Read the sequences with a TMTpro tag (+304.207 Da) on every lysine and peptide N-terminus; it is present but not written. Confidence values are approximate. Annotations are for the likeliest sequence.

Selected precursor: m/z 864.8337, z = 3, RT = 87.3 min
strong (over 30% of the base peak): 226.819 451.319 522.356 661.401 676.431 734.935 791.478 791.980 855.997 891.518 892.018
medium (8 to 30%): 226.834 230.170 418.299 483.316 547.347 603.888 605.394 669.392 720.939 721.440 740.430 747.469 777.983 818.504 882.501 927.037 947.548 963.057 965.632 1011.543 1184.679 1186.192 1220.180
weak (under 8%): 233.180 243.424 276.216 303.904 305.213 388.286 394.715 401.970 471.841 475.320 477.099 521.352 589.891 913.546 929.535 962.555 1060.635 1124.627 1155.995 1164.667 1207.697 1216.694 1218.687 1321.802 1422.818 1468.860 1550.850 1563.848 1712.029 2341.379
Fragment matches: y1+ +K 451.32 | y2+ +A 522.36 | y3+ +M[+15.9949] 669.39 | y4+ +A 740.43 | y6+ +AA 882.50 | y7+ +E 1011.54 | y8+ +I 1124.63 | b1+ +L 418.30 | b3+ +KD 965.63 | b3++ 483.32 | b5++ +AG 547.35 | b6++ +L 603.89 | b7+ +D 1321.80 | b7++ 661.40 | b8+ +F 1468.86 | b8++ 734.94 | b9++ +I 791.48 | b10++ +E 856.00 | b11++ +A 891.52 | b12++ +A 927.04 | b13++ +A 962.56 | y3-CH4SO+ 605.39 | y4-CH4SO+ 676.43 | y5-CH4SO+ 747.47 | y6-CH4SO+ 818.50 | y7-CH4SO+ 947.55 | y8-CH4SO+ 1060.64 | y9-CH4SO+ 1207.70 | tag ion 305.21 | b9++ 13C 791.98 | b11++ 13C 892.02 | b13++ 13C 963.06
ID: LKDAGLDFIEAAAM[+15.9949]AK, high
Modified residues: oxidation on M14; Molecular formula: C98[13C]21H197N21[15N]6O33S; Theoretical neutral mass: 2591.4814 Da; Precursor error: -0.8 ppm; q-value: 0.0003; Source protein: Short/branched chain specific acyl-CoA dehydrogenase, mitochondrial (Bd1973, Q6MLN4); Position in protein: 313-328; Protein's organism: Bdellovibrio bacteriovorus; Precursor neutral mass: 2591.479 Da

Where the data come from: This one is from Bdellovibrio bacteriovorus HD100. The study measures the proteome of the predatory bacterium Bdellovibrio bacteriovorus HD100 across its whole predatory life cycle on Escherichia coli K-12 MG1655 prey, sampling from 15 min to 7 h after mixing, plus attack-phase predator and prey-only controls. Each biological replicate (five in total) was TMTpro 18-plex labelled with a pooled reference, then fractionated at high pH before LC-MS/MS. Sample details: strain: HD100 and K-12 MG1655; material: cell pellet; genotype: wild type; medium: Ca/HEPES buffer. The protein sample was treated with trypsin for digestion. Analysis was carried out on Orbitrap Fusion Lumos.